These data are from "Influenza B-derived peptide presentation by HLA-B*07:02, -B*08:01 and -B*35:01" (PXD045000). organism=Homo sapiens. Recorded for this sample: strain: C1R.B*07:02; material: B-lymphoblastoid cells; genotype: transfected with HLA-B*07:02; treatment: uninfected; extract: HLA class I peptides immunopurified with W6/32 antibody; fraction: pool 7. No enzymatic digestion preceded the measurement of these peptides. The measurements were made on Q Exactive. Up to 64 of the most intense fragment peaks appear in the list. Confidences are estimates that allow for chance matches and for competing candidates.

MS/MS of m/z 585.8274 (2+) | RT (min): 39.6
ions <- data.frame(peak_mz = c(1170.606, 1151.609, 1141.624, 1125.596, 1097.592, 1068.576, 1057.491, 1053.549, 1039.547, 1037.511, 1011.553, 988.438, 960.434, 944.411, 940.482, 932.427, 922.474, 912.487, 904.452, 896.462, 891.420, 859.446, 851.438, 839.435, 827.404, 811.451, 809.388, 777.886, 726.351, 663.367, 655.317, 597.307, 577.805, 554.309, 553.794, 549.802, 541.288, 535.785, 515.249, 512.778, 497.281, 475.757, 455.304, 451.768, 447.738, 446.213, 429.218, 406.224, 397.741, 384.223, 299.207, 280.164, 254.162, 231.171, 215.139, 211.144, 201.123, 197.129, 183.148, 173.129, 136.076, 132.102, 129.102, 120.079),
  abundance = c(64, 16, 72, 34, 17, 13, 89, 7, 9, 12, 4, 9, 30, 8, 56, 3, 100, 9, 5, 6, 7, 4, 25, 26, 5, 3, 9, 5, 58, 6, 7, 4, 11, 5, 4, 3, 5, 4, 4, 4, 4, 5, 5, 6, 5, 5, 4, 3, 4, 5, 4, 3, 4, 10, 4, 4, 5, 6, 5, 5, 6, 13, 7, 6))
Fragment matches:
- 922.474: b9-H2O
- 726.351: b7
- 940.482: b9
- 839.435: b8
- 132.102: y1
- 231.171: y2
- 1039.547: b10
- 912.487: a9
- 655.317: PRNSAE internal
- 597.307: b6
- 429.218: RNSA internal
- 1011.553: a10
Matches: {"APRNSAELTVI": "very strong, 99%"}
PTMs: none
Formula: C50H87N15O17
Theoretical neutral mass: 1169.6404 Da
Error: -0.2 ppm
Share of listed intensity explained: 34%
Neutral mass: 1169.640 Da
Order taken from the database: A1-A6